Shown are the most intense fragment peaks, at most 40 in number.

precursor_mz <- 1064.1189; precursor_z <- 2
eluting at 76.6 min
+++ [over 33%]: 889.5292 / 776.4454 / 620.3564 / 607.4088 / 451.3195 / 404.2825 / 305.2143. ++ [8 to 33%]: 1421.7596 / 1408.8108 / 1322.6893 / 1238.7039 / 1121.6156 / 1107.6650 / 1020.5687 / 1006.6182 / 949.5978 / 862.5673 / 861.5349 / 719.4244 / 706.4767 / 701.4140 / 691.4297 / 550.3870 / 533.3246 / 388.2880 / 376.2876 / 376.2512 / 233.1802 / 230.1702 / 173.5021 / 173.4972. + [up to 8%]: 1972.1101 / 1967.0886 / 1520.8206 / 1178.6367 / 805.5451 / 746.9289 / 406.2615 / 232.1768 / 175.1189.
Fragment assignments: 451.3195 [y1 +K(+304.21)] | 550.3870 [y2 +V] | 607.4088 [y3 +G] | 706.4767 [y4 +V] | 805.5451 [y5 +V] | 862.5673 [y6 +G] | 949.5978 [y7 +S] | 1006.6182 [y8 +G] | 1107.6650 [y9 +T] | 1238.7039 [y10 +M] | 1408.8108 [y12 +GL] | 404.2825 [b1 +(+304.21)-V] | 533.3246 [b2 +E] | 620.3564 [b3 +S] | 719.4244 [b4 +V] | 776.4454 [b5 +G] | 889.5292 [b6 +L] | 1020.5687 [b7 +M] | 1121.6156 [b8 +T] | 1178.6367 [b9 +G] | 1322.6893 [b11 +SG] | 1421.7596 [b12 +V] | 1520.8206 [b13 +V] | 701.4140 [b4-18] | 376.2876 [a1] | 691.4297 [a4] | 861.5349 [a6] | 305.2143 [tag ion]
Candidate: (+304.21)-VESVGLMTGSGVVGVK(+304.21)
Probability correct: 99%
Molecular formula: C81[13C]14H165N19[15N]4O28S | Mass error: -1.6 ppm | Protein's organism: Rattus norvegicus | Stretches of unproven order: none

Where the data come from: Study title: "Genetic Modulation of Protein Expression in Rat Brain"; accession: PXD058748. The sample was taken from Rattus norvegicus. The sample: material: whole brain. The sample was digested using trypsin. Acquisition details: instrument Orbitrap Fusion, fragmentation HCD.